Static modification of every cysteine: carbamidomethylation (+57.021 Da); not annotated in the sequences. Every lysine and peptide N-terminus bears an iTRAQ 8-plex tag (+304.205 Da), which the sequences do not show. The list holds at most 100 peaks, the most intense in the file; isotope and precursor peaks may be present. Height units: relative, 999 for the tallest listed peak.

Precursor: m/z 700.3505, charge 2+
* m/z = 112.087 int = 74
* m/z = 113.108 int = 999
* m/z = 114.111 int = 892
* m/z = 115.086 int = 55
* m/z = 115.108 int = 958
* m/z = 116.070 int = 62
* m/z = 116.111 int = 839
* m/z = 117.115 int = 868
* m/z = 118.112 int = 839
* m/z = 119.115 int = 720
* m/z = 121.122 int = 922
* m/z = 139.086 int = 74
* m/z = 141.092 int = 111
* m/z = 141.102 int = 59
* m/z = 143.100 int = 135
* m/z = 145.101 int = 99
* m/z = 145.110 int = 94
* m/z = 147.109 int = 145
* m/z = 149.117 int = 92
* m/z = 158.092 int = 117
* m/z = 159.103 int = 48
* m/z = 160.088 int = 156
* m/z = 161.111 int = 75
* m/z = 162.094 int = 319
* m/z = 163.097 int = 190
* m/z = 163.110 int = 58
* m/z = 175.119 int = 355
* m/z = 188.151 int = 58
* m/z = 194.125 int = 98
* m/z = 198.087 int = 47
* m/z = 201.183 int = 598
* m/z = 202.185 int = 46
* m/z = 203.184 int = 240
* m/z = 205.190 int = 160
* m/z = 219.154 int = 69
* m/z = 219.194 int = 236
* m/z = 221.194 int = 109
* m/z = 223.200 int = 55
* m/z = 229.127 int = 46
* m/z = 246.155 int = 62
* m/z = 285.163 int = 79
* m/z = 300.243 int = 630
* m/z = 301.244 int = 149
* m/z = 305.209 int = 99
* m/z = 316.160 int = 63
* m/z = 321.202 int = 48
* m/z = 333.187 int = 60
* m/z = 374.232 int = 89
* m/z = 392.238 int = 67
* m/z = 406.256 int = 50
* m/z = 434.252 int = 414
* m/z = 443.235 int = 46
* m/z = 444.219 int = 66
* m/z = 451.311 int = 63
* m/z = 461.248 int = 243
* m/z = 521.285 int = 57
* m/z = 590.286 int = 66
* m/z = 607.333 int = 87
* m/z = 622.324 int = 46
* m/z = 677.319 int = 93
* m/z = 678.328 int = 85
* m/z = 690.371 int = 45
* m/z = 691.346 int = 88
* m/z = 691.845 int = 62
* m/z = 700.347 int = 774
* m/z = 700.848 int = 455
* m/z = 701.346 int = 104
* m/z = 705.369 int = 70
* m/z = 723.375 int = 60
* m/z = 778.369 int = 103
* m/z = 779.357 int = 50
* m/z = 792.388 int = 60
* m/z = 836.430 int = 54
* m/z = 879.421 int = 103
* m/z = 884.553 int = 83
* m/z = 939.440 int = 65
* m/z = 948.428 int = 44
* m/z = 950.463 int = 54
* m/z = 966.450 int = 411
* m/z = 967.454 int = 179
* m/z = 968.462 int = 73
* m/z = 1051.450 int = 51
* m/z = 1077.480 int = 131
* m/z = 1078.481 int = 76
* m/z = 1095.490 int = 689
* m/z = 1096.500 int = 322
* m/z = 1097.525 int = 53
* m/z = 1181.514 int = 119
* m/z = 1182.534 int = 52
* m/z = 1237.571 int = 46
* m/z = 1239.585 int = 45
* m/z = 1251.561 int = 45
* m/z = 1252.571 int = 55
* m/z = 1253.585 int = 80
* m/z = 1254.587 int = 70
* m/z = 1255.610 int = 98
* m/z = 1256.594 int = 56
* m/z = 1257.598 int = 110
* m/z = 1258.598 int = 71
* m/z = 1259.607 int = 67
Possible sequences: {"ESTTSEQSAR": "firm, 99%"}
Formula: C48[13C]7H94N17[15N]O24 | Theoretical neutral mass: 1398.6894 Da | Explained intensity: 61% | From protein: ATP synthase F(1) complex subunit gamma, mitochondrial (ATP5F1C, P36542) | Protein's organism: Homo sapiens
Peak annotations: 112.087 [imm. R-NH3] | 113.108 [tag reporter] | 114.111 [tag reporter] | 115.108 [tag reporter] | 116.111 [tag reporter] | 117.115 [tag reporter] | 118.112 [tag reporter] | 119.115 [tag reporter] | 121.122 [tag reporter] | 158.092 [y1-NH3] | 175.119 [y1] | 229.127 [y2-NH3] | 246.155 [y2] | 305.209 [cleaved tag] | 316.160 [y3-NH3] | 333.187 [y3] | 406.256 [a1] | 434.252 [b1] | 443.235 [y4-H2O] | 444.219 [y4-NH3] | 461.248 [y4] | 521.285 [b2] | 590.286 [y5] | 622.324 [b3] | 677.319 [y6] | 691.346 [parent-H2O(2+)] | 691.845 [parent-H2O(2+) isotope] | 700.347 [parent(2+)] | 700.848 [parent(2+) isotope] | 701.346 [parent(2+) 2nd isotope] | 705.369 [b4-H2O] | 723.375 [b4] | 778.369 [y7] | 792.388 [b5-H2O] | 879.421 [y8] | 939.440 [b6] | 948.428 [y9-H2O] | 966.450 [y9] | 967.454 [y9 isotope] | 968.462 [y9 2nd isotope]

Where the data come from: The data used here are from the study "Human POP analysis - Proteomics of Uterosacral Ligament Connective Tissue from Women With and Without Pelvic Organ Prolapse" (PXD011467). The sample was obtained from Homo sapiens. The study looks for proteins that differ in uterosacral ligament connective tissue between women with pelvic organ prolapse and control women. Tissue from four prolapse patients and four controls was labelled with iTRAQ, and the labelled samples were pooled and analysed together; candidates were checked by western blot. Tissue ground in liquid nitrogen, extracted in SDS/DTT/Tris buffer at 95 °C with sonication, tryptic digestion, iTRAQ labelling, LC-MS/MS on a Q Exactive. The sample: material: uterosacral ligament connective tissue. Enzyme used for proteolysis: trypsin. Instrument = Q Exactive.